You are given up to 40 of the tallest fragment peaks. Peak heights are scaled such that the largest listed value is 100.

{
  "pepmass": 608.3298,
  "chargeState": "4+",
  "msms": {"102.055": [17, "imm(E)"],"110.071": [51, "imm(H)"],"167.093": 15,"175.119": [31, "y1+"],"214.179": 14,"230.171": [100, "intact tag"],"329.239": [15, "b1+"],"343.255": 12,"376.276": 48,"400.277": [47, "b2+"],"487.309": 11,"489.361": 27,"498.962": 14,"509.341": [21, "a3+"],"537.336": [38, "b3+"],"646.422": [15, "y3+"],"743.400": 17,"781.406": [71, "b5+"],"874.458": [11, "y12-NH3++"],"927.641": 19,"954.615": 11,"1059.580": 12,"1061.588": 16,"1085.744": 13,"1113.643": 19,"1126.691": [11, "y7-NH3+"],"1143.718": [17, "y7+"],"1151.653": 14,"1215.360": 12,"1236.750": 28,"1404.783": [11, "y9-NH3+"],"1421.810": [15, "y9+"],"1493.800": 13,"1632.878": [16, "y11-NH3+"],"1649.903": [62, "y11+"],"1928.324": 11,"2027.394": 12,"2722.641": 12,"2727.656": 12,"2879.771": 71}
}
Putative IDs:
- [TMT6plex]-VAHEDPMYDIIRDNK[TMT6plex]R, 99%
Modified residues: a TMT 6/10/11-plex tag on the N-terminus and a TMT 6/10/11-plex tag on K15 | Formula: C100[13C]8H174N28[15N]2O31S | Intensity explained: 56% | Backbone bonds with an ion: 8 of 15 | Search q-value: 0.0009 | Protein match: Retinitis pigmentosa 9 protein (RP9, Q8TA86) | Position in protein: 135-150 | Neutral mass: 2429.290 Da | Stretches of unproven order: E4-D5, P6-M7, Y8-D9, I10-D13, N14-K15

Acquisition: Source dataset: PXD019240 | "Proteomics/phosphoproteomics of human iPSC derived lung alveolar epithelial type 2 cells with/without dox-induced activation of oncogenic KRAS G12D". The analysed material came from Homo sapiens. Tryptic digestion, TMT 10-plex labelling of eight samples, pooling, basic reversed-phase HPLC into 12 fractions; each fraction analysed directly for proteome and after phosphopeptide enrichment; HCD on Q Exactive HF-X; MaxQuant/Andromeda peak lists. For digestion, trypsin was used. Spectra from Q Exactive HF-X. The peak lists were processed by MaxQuant, which moves fragments of known charge to their 1+ m/z.